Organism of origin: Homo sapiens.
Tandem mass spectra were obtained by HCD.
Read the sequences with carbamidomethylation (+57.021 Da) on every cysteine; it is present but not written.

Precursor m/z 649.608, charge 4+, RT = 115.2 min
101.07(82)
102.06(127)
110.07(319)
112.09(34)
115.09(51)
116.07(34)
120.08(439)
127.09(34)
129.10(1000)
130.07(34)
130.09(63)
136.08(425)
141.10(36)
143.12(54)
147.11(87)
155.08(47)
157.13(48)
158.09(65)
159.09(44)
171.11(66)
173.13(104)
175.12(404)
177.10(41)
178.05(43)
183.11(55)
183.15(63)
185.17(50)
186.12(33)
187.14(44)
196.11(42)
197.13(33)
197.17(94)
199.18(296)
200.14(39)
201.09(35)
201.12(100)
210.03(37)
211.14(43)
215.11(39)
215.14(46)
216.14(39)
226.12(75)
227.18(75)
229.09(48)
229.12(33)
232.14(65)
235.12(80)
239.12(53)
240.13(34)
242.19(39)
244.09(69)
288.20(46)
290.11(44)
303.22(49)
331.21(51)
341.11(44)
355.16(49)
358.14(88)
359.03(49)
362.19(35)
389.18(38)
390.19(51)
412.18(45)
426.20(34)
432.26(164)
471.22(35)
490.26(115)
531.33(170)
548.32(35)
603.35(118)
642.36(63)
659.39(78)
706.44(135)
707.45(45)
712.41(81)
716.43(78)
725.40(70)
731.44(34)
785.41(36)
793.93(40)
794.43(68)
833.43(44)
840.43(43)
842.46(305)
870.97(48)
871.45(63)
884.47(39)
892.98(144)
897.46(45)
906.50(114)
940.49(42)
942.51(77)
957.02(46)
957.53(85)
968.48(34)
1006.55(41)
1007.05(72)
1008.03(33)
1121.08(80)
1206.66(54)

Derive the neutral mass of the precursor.
2594.403 Da [(m/z − 1.00728) × 4].

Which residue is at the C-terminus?
R, that is, arginine.

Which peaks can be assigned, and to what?
175.12 is y1 +R, 490.26 is y4 +SLD, 603.35 is y5 +L, 716.43 is y6 +L, 1206.66 is y10, 725.40 is y12++ +SR, 793.93 is y13++ +H, 842.46 is y14++ +P, 892.98 is y15++ +T, 942.51 is y16++ +V, 1007.05 is y17++ +E, 1121.08 is y20++ +GGN, 785.41 is y21+++ +I, 242.19 is b2 +KI, 712.41 is b7, 940.49 is b17++, 158.09 is y1-NH3, 884.47 is y15-NH3++, 794.43 is b8-NH3, 229.09 is internal GGN, 358.14 is internal GGNE, 102.06 is immonium E, 110.07 is immonium H, 112.09 is immonium R-NH3, 136.08 is immonium Y

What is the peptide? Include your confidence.
1) KIIGGNEVTPHSRPYMVLLSLDR, 99%

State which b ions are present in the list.
b2, b7 and b17.

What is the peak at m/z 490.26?
At m/z 490.26 the ion is y4, which denotes the last 4 residues (SLDR), charge 1+.

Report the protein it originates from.
Granzyme A (GZMA, P12544), residues 28 to 50.

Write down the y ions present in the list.
y1, y4, y5, y6, y10, y12, y13, y14, y15, y16, y17, y20 and y21.